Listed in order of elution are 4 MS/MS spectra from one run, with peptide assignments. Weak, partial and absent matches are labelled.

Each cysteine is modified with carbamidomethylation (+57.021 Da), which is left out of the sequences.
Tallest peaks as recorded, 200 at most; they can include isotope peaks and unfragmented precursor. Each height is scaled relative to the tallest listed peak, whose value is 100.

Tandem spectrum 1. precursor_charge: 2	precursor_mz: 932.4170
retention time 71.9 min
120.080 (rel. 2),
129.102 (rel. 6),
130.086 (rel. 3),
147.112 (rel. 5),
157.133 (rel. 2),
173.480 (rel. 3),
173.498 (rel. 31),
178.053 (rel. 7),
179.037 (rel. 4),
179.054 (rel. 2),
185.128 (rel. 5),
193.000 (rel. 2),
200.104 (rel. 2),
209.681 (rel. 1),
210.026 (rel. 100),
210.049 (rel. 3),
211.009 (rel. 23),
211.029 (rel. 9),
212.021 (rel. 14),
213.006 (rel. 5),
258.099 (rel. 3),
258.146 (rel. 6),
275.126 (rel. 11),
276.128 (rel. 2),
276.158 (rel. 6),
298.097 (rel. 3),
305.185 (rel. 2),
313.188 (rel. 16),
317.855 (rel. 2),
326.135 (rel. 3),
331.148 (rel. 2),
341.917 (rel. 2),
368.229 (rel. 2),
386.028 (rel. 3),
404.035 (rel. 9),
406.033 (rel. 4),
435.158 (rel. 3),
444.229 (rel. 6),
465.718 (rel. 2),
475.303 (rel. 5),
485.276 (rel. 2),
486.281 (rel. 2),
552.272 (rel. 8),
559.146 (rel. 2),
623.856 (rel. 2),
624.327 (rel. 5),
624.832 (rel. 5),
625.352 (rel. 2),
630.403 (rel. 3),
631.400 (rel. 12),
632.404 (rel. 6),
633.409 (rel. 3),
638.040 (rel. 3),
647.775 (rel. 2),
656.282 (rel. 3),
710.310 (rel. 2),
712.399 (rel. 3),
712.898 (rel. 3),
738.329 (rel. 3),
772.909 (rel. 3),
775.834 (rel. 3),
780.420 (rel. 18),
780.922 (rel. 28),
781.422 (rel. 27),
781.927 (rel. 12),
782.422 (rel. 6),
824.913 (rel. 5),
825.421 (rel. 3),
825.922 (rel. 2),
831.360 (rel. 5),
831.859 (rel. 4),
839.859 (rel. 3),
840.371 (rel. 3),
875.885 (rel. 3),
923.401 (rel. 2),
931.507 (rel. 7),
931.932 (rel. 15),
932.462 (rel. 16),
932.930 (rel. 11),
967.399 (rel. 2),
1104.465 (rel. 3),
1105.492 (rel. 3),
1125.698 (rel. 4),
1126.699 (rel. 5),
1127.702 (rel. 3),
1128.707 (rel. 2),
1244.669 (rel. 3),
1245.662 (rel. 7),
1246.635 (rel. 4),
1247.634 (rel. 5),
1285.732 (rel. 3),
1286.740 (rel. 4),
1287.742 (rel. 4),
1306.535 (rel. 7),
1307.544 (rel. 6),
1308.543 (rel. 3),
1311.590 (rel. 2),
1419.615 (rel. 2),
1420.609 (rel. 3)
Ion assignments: none made
What it could be: not identified
Seems to contain ions of: LAQMISDHNDADFEEK, charge 2, m/z 931.92; its peaks: 147.112 y1, 185.128 b2, 276.158 y2, 313.188 b3, 444.229 b4, 738.329 y6, 967.399 y8, 1104.465 y9

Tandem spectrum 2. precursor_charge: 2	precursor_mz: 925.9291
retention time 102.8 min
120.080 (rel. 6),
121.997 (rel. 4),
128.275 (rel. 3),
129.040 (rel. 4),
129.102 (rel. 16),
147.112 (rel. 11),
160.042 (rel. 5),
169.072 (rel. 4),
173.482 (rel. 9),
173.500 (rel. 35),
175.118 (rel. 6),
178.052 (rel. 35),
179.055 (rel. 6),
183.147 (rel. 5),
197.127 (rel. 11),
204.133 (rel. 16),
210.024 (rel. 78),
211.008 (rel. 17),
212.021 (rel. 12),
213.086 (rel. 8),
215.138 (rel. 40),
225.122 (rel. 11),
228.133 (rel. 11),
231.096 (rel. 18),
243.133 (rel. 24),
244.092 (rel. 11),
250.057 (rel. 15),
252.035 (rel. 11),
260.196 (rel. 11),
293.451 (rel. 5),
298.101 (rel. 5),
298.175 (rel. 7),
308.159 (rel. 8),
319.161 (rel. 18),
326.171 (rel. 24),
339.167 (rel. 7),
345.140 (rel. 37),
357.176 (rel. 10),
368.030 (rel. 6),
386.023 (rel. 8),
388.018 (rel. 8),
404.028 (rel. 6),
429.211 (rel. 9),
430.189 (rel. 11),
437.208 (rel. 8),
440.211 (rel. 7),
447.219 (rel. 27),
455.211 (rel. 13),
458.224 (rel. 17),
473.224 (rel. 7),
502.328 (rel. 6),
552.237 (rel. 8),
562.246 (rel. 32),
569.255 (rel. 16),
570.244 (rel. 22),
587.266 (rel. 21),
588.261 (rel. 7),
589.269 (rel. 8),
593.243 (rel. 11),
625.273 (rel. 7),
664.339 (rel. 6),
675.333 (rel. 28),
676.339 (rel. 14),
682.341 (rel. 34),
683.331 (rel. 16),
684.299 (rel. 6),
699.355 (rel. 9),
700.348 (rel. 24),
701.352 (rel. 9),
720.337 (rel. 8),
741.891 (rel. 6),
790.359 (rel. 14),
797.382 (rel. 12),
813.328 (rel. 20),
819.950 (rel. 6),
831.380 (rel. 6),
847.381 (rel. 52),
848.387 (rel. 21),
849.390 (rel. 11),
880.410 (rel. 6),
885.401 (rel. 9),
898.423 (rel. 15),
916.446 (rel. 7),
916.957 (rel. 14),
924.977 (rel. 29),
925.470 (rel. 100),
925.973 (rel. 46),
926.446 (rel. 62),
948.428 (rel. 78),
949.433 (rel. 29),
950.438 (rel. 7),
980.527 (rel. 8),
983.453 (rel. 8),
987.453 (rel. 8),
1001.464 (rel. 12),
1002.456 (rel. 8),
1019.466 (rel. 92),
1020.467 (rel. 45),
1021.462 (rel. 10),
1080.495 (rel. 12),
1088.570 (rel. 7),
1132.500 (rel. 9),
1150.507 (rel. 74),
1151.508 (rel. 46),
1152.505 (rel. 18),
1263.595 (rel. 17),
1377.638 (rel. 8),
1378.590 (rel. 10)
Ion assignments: none made
What it could be: none found
Seems to contain ions of: EITENLMATGDLDQDGK, charge 2, m/z 925.43; its peaks: 147.112 y1, 204.133 y2, 243.133 b2, 319.161 y3, 447.219 y4, 473.224 b4, 562.246 y5, 587.266 b5, 675.333 y6, 700.348 b6, 790.359 y7, 847.381 y8, 948.428 y9, 1019.466 y10, 1150.507 y11, 1263.595 y12, 1377.638 y13

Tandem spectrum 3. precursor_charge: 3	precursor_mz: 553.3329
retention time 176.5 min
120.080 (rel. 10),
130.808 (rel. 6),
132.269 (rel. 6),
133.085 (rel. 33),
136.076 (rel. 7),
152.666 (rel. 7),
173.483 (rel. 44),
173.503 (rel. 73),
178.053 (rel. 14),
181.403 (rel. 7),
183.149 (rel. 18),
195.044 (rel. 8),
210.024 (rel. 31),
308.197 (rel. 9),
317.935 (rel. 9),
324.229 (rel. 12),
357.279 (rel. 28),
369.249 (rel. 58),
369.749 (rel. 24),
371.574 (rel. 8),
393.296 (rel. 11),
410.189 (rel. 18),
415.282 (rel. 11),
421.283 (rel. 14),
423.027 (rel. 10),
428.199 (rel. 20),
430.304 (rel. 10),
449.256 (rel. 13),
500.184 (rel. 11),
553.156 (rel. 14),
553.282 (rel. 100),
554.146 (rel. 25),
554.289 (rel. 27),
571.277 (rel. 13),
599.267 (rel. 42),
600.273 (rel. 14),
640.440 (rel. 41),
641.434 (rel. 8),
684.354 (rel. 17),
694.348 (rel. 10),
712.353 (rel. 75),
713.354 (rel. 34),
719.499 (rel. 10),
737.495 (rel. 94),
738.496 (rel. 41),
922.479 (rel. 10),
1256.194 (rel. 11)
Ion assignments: none made
What it could be: unidentified

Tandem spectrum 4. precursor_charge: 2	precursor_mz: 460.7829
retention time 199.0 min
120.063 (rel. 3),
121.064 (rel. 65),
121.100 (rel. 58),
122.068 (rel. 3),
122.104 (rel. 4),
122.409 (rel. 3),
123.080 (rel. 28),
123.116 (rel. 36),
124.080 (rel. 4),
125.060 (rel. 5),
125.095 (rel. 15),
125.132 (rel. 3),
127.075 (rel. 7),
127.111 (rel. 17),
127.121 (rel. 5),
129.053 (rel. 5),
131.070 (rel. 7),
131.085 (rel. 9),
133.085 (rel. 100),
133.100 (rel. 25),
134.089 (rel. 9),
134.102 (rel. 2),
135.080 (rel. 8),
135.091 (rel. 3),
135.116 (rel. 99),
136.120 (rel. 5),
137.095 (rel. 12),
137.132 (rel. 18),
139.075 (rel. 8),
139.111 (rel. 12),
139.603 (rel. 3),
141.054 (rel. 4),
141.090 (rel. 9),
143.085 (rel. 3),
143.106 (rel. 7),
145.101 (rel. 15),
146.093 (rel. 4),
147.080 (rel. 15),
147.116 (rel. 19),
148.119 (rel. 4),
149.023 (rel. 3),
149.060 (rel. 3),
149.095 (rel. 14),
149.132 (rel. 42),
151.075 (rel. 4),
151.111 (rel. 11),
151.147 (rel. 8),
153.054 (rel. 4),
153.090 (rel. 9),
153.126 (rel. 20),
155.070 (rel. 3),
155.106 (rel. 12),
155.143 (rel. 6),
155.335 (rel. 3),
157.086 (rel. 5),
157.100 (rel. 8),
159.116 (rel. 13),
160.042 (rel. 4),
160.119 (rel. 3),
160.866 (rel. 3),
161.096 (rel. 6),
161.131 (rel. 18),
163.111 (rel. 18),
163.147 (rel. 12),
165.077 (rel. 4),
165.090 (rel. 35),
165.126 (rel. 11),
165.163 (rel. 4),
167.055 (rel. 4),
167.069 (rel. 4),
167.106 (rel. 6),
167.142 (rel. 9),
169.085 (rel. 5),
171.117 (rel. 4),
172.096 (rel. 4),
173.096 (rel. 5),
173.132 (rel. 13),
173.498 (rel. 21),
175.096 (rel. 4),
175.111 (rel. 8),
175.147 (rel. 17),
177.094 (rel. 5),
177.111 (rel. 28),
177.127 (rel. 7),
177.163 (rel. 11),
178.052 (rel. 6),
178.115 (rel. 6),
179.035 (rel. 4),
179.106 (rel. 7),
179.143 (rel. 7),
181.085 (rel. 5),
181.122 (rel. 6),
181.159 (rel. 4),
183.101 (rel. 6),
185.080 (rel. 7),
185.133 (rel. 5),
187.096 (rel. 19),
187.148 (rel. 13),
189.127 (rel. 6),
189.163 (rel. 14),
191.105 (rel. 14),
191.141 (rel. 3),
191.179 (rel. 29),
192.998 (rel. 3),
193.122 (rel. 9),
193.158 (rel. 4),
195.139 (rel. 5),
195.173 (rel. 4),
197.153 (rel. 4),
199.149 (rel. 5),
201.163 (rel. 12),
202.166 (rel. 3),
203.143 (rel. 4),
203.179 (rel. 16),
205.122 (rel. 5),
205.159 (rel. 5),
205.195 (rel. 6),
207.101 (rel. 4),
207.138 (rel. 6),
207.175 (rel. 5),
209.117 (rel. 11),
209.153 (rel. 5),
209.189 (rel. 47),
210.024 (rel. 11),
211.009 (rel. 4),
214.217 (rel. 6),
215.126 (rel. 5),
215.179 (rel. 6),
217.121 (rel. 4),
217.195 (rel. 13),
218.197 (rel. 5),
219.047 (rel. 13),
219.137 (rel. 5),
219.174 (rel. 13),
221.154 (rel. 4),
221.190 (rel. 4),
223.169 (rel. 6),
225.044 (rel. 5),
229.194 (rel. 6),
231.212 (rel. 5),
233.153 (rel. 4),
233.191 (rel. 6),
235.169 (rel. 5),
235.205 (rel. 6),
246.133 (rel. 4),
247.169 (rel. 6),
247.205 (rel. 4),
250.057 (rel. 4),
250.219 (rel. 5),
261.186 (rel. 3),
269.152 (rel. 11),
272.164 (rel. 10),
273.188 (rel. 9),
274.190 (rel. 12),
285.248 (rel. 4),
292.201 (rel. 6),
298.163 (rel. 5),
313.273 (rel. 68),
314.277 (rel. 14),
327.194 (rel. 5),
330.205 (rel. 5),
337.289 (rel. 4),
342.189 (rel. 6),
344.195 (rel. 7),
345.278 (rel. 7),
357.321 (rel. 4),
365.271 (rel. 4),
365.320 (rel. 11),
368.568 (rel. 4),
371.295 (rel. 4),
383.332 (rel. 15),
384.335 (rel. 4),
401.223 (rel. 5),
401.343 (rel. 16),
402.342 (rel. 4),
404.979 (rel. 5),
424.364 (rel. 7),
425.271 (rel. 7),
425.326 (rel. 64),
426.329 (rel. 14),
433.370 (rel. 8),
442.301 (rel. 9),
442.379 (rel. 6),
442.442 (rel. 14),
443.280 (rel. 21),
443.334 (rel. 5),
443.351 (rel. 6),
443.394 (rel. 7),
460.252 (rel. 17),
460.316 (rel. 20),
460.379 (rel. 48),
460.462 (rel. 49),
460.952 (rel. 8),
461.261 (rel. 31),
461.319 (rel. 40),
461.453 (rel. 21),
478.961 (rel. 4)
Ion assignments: none made
What it could be: no peptide assigned

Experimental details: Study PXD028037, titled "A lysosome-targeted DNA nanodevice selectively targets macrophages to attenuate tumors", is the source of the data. Sample from Mus musculus. Protease for the digest: trypsin. The mass spectrometer used was Orbitrap Fusion Lumos, with HCD as the fragmentation method.